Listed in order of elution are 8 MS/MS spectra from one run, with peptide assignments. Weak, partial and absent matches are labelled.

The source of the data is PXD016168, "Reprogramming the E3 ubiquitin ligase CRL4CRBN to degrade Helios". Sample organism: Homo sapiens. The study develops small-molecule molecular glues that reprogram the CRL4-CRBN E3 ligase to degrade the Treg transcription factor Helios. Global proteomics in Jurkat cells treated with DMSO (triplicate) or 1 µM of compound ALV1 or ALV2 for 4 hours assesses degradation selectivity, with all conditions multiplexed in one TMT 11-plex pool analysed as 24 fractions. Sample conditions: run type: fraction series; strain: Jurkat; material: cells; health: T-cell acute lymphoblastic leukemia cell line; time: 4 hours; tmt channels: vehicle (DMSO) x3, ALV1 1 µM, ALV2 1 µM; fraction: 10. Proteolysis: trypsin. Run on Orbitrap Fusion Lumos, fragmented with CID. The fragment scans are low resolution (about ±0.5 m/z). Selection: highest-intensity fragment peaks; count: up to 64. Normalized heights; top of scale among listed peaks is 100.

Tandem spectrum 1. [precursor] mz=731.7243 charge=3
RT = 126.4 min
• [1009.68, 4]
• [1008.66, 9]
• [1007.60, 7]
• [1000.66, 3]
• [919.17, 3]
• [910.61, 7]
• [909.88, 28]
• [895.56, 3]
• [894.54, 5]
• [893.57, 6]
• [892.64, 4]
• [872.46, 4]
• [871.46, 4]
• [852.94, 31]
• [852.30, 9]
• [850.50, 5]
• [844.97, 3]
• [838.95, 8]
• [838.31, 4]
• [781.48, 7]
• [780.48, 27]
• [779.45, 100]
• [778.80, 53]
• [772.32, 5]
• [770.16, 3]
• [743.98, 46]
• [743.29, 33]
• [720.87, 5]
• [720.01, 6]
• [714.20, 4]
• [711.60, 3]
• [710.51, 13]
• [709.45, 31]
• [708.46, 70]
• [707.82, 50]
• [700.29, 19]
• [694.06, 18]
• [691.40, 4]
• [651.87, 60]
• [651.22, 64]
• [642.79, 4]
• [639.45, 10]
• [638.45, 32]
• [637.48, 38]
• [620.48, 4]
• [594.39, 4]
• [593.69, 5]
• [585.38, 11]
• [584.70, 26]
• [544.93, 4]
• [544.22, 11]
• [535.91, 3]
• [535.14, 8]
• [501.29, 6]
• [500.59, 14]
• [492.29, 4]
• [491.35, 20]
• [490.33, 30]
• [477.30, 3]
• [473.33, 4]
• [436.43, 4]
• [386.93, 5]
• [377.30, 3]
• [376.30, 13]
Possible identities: {"[+229.1629]-FEEHVQ[+0.9840]SVDIAAFNK[+229.1629]": "90%"}
Monoisotopic mass: 2192.1519 Da; Precursor error: -0.4 ppm; Intensity explained: 57%; Bond coverage: 11 of 14; Source protein: Elongation factor 1-delta (EEF1D, P29692); Protein positions: 266-280; Order taken from the database: F1-H4
Peaks accounted for: y5+ at 779.45; y4+ at 708.46; b9++ at 651.22; b12++ at 778.80; b10++ at 707.82; y3+ at 637.48; b11++ at 743.29; y4+ iso1 at 709.45; y2+ at 490.33; b14++ at 909.88; y5+ iso1 at 780.48; y1+ at 376.30; b7++ at 544.22; b13++ at 852.30; y7+ at 1007.60; b4+ at 772.32; b5+ at 871.46; y6+ at 892.64; y4-NH3+ at 691.40; y2-NH3+ at 473.33; b6+ at 1000.66

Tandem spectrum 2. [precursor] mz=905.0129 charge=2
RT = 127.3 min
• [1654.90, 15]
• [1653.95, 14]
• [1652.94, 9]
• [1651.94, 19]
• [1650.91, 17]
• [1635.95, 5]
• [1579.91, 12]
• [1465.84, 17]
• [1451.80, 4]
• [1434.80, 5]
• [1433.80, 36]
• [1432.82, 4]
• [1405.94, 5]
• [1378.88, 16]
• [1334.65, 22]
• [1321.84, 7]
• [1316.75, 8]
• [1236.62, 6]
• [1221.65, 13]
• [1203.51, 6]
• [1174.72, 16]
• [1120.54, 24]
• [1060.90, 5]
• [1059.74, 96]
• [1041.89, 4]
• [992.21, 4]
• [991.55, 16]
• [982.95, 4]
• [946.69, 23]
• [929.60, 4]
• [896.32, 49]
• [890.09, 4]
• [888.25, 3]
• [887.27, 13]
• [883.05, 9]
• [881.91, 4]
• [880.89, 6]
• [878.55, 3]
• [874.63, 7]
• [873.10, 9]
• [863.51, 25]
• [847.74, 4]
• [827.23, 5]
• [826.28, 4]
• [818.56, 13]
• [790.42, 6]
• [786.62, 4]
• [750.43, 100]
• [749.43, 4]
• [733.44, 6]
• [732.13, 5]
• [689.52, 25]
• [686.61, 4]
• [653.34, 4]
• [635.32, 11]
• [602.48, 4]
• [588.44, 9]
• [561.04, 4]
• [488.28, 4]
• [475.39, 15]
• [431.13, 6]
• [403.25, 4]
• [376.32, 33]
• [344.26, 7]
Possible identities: {"[+229.1629]-NSGFDLQETLVK[+229.1629]": "99%"}
Monoisotopic mass: 1808.0086 Da; Precursor error: +1.5 ppm; Intensity explained: 72%; Bond coverage: 11 of 11; Source protein: T-complex protein 1 subunit zeta (CCT6A, P40227); Protein positions: 454-465; Order taken from the database: none
Peaks accounted for: b5+ at 750.43; y7+ at 1059.74; p-H2O++ at 896.32; b11+ at 1433.80; y1+ at 376.32; b6+ at 863.51; y4+ at 689.52; b8+ at 1120.54; y6+ at 946.69; b10+ at 1334.65; y11+ at 1465.84; b7+ at 991.55; y10+ at 1378.88; y8+ at 1174.72; y2+ at 475.39; y5+ at 818.56; b9+ at 1221.65; b4+ at 635.32; y3+ at 588.44; b10-H2O+ at 1316.75; b1+ at 344.26; y9+ at 1321.84; b9-H2O+ at 1203.51; y7+ iso1 at 1060.90; b11+ iso1 at 1434.80; b3+ at 488.28; y6-NH3+ at 929.60; a2+ at 403.25

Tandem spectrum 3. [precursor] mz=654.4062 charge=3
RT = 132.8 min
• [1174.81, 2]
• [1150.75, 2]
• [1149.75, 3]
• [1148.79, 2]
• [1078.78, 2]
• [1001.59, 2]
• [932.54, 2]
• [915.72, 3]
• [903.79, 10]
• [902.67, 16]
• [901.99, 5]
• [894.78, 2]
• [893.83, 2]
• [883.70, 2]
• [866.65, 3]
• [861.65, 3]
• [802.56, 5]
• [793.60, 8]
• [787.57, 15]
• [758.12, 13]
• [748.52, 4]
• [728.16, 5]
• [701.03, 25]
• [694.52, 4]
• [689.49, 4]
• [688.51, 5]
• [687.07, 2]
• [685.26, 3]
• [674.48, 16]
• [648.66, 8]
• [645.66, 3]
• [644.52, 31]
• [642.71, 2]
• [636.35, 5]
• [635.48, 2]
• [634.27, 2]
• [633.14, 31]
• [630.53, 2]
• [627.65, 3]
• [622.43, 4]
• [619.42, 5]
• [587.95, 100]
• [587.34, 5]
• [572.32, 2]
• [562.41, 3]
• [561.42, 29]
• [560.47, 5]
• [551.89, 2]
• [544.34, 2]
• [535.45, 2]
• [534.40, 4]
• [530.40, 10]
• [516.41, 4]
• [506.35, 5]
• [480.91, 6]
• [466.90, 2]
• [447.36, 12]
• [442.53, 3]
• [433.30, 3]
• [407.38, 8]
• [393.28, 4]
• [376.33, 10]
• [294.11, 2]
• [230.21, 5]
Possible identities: {"[+229.1629]-K[+229.1629]PEFVDIINAK[+229.1629]": "99%"}
Monoisotopic mass: 1960.1966 Da; Precursor error: +0.1 ppm; Intensity explained: 65%; Bond coverage: 8 of 10; Source protein: Triosephosphate isomerase (TPI1, P60174); Protein positions: 238-248; Order taken from the database: K1-E3
Peaks accounted for: b6++ at 587.95; b7++ at 644.52; y3+ at 561.42; b8++ at 701.03; y6+ at 902.67; y4+ at 674.48; y5+ at 787.57; b9++ at 758.12; y2+ at 447.36; y1+ at 376.33; y6+ iso1 at 903.79; b5++ at 530.40; b10++ at 793.60; b3++ at 407.38; b4++ at 480.91; y3+ iso1 at 562.41; b6+ at 1174.81; y8+ at 1148.79; y7+ at 1001.59

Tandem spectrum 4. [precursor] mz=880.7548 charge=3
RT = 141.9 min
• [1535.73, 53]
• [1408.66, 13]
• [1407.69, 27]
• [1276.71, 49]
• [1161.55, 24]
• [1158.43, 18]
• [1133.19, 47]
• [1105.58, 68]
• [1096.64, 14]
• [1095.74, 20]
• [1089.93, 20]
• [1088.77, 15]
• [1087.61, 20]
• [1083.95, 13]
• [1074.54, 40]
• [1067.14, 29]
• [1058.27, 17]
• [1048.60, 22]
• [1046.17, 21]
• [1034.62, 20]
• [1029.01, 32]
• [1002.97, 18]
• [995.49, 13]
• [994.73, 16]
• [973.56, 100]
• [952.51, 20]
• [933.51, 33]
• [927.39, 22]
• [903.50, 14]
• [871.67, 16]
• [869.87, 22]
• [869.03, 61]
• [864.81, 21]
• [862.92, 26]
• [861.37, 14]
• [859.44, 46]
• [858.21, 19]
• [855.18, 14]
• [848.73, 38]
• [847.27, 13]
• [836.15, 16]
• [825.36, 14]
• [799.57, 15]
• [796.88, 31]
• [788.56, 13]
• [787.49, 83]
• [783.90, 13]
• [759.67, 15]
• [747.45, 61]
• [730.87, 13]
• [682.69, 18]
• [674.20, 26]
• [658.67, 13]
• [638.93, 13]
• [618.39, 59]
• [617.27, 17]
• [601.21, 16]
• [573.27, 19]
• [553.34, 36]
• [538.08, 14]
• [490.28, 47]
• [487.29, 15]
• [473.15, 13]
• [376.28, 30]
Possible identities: {"[+229.1629]-DN[+0.9840]LTLWTSDMQGDGEEQNK[+229.1629]": "95%"}
Monoisotopic mass: 2639.2427 Da; Precursor error: -0.0 ppm; Intensity explained: 64%; Bond coverage: 14 of 18; Source protein: 14-3-3 protein epsilon (YWHAE, P62258); Protein positions: 226-244; Order taken from the database: D1-L3, T4-L5, G14-E15
Peaks accounted for: b6+ at 973.56; b5+ at 787.49; y8+ at 1105.58; y4+ at 747.45; y3+ at 618.39; b11+ at 1535.73; b9+ at 1276.71; b18++ at 1133.19; y2+ at 490.28; y5-NH3+ at 859.44; b7+ at 1074.54; y8++ at 553.34; y6+ at 933.51; b12++ at 796.88; y1+ at 376.28; b17-H2O++ at 1067.14; b10+ at 1407.69; b8+ at 1161.55; y7+ at 1048.60; y14++ at 927.39; y16++ at 1034.62; y8-H2O+ at 1087.61; b3+ at 573.27; y10++ at 682.69; b16-H2O++ at 1002.97; y9++ at 617.27; y8-H2O+ iso1 at 1088.77; y13-H2O++ at 825.36; b10+ iso1 at 1408.66; b5+ iso1 at 788.56; y12++ at 783.90; b9++ at 638.93

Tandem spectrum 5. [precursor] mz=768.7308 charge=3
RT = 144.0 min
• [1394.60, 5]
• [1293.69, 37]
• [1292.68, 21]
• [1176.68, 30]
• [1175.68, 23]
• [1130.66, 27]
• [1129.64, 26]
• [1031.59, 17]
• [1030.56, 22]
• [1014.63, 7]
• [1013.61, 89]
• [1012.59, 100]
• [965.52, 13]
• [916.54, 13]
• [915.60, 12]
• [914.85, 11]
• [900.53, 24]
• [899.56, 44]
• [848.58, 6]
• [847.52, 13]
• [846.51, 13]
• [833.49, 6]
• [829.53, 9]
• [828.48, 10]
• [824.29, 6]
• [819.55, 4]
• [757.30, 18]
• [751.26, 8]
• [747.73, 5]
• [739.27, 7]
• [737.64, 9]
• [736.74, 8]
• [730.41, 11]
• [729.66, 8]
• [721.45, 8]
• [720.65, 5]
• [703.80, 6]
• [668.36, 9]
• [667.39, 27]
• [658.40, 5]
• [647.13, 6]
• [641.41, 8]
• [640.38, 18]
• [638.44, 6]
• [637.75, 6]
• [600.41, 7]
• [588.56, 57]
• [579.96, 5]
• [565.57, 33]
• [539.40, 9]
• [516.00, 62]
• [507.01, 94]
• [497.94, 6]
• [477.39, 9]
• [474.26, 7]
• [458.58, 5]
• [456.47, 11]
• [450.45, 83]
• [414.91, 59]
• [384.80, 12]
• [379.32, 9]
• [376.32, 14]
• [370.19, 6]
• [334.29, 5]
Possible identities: {"[+229.1629]-DEPSVAAMVYPFTGD[-18.0106]HK[+229.1629]": "80%", "other": "20%"}
Peaks accounted for: y7+ at 1012.59; y7++ or b8-H2O++ at 507.01; b7++ at 450.45; b8++ at 516.00; b6++ at 414.91; y8++ at 588.56; b7+ at 899.56; b9++ at 565.57; y4+ at 667.39; b9+ at 1129.64; b7+ iso1 at 900.53; y8+ at 1175.68; b8+ at 1030.56; b10+ at 1292.68; b5+ at 757.30; b4-H2O+ at 640.38; b8+ iso1 at 1031.59; y1+ at 376.32; y6+ at 915.60; y5++ at 384.80; b6+ at 828.48; y4+ iso1 at 668.36; b5++ at 379.32; b4-H2O+ iso1 at 641.41; b2+ at 474.26; y13++ at 824.29; b10++ at 647.13; y4++ at 334.29; b4+ at 658.40; b13++ at 819.55

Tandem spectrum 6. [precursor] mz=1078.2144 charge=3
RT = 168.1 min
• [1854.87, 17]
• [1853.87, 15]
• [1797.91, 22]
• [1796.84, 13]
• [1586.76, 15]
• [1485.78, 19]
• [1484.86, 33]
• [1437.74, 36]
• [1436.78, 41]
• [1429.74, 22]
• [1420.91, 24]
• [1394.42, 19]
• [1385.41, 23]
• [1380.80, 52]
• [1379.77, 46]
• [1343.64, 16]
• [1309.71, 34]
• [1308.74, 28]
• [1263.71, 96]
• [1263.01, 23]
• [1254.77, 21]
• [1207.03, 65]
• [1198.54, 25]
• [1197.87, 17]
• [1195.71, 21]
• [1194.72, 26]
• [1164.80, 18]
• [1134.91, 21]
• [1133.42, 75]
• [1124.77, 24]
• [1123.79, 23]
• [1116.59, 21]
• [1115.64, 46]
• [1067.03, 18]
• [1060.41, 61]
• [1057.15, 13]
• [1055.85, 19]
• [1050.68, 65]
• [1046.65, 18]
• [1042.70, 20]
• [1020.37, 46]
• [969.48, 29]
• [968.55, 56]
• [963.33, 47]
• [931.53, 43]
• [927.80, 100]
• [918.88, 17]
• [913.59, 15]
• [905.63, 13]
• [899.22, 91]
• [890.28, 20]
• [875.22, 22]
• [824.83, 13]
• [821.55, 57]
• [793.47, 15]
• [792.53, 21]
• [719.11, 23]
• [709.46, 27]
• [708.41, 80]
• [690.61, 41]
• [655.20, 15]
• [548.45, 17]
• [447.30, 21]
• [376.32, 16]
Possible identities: {"[+229.1629]-HTGPGILSMANAGPNTN[-17.0265]GSQFFIC[+57.0215]TAK[+229.1629]": "50%", "[+229.1629]-HTGPGILSMANAGPNTNGSQ[-17.0265]FFIC[+57.0215]TAK[+229.1629]": "25%", "other": "25%"}
The doubt is over which residue is modified.
Peaks accounted for (top candidate): y15++ at 927.80; y14++ at 899.22; y4+ at 708.41; b21++ at 1133.42; b22++ at 1207.03; b20-H2O++ at 1050.68; y5+ at 821.55; y6+ at 968.55; y16++ at 963.33; b12+ at 1379.77; y7+ at 1115.64; y17++ at 1020.37; b13+ at 1436.78; b12++ at 690.61; b13+ iso1 at 1437.74; y11+ at 1484.86; y6+ iso1 at 969.48; b11+ at 1308.74; y4+ iso1 at 709.46; b10+ at 1194.72; b13++ at 719.11; b23++ at 1263.01; b9+ at 1123.79; b16++ at 875.22; b6+ at 792.53; y2+ at 447.30; y7+ iso1 at 1116.59; b10+ iso1 at 1195.71; y11+ iso1 at 1485.78; y18++ at 1055.85; y18-H2O++ at 1046.65; y20++ at 1164.80; y3+ at 548.45; y15+ iso1 at 1854.87; y1+ at 376.32; b24++ at 1343.64; b11++ at 655.20; y15+ at 1853.87; y14+ at 1796.84; b15++ at 824.83; b7+ at 905.63

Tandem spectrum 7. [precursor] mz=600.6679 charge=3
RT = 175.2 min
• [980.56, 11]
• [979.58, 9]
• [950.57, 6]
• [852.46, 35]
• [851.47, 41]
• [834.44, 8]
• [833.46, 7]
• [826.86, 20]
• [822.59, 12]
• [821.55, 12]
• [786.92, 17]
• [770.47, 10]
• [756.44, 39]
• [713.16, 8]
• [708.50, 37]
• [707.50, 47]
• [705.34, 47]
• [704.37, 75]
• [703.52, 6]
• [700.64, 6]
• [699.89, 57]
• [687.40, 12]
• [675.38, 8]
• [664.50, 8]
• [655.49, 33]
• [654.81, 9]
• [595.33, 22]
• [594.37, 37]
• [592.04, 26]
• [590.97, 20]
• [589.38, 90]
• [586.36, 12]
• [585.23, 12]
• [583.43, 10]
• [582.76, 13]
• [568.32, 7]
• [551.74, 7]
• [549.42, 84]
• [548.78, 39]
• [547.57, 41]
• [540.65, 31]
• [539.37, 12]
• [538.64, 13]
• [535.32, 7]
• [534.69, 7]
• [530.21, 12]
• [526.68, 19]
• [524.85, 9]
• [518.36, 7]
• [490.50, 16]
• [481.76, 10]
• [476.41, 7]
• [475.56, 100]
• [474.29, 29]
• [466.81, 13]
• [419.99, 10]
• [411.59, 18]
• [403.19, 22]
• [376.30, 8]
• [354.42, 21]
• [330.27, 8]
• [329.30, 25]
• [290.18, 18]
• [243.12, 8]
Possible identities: {"[+229.1629]-VPPAINQFTQ[+0.9840]ALDR": "90%"}
Monoisotopic mass: 1798.9780 Da; Precursor error: +2.1 ppm; Intensity explained: 35%; Bond coverage: 9 of 13; Source protein: Large ribosomal subunit protein eL8 (RPL7A, P62424); Protein positions: 76-89; Order taken from the database: P2-A4, T9-Q10, D13-R14
Peaks accounted for: b7++ at 475.56; y6+ at 704.37; b5+ at 707.50; y9++ at 547.57; y7+ at 851.47; b4+ at 594.37; y4+ at 474.29; b1+ at 329.30; y3+ at 403.19; y2+ at 290.18; y8++ at 490.50; y6-NH3+ at 687.40; b6+ at 821.55; y8+ at 979.58; y7-NH3+ at 834.44; y7-H2O+ at 833.46

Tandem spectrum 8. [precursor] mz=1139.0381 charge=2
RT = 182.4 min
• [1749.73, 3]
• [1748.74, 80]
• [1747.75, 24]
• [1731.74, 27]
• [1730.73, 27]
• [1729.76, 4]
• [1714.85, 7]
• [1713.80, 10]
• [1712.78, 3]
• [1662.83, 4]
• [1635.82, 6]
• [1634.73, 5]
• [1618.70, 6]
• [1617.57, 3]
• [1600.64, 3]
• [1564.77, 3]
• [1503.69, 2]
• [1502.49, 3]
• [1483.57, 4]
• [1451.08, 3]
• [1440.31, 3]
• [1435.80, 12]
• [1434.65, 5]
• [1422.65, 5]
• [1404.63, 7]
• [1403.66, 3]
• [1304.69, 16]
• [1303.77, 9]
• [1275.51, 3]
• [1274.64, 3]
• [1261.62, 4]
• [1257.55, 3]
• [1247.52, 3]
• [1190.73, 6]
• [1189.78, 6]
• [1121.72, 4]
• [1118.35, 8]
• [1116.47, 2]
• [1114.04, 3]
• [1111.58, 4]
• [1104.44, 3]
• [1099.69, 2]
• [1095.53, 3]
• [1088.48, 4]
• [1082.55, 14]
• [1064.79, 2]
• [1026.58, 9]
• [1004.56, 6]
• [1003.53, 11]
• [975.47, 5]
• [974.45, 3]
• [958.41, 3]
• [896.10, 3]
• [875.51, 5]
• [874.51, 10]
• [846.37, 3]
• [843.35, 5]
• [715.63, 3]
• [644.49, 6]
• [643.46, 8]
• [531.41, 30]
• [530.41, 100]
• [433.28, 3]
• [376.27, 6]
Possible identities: {"NPDGTMNLMNWEC[+57.0215]AIPGK[+229.1629]": "99%"}
Monoisotopic mass: 2276.0591 Da; Precursor error: +1.1 ppm; Intensity explained: 55%; Bond coverage: 9 of 17; Source protein: SUMO-conjugating enzyme UBC9 (UBE2I, P63279); Protein positions: 31-48; Order taken from the database: N1-L8, C13-A14
Peaks accounted for: y3+ at 530.41; y3+ iso1 at 531.41; b15-NH3+ iso1 at 1731.74; b15-NH3+ at 1730.73; b15+ at 1747.75; y7+ at 1003.53; y6+ at 874.51; y9+ at 1303.77; y4+ at 643.46; b14+ iso1 at 1635.82; y8+ at 1189.78; y1+ at 376.27; y7+ iso1 at 1004.56; b14+ at 1634.73; b8+ at 843.35; y6+ iso1 at 875.51; y10+ at 1434.65; b10+ at 1088.48; b15-H2O+ at 1729.76; b12+ at 1403.66; y2+ at 433.28; b9+ at 974.45; b14-NH3+ at 1617.57; b11-NH3+ at 1257.55; b11+ at 1274.64